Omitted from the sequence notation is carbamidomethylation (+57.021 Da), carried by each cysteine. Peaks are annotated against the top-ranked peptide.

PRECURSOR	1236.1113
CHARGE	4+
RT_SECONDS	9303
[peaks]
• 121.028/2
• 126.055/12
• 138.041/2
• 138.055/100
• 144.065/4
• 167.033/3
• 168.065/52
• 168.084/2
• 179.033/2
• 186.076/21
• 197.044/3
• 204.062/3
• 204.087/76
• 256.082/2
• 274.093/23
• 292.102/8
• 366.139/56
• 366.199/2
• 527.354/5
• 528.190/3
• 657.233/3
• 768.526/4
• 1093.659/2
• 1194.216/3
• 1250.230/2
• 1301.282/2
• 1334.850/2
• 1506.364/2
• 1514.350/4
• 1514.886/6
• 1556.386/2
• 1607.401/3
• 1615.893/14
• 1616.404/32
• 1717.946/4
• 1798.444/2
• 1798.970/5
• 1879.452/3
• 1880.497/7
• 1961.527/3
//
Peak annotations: none
Call: no peptide assigned
Precursor neutral mass: 4940.416 Da

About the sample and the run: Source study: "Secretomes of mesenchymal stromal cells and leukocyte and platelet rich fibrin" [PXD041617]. Sample species: Homo sapiens. Sample conditions: material: L-PRF conditioned medium; extract: conditioned medium, 3 kDa ultrafiltration. Proteins were cut into peptides with trypsin. MS/MS on LTQ Orbitrap Elite, fragmentation by HCD.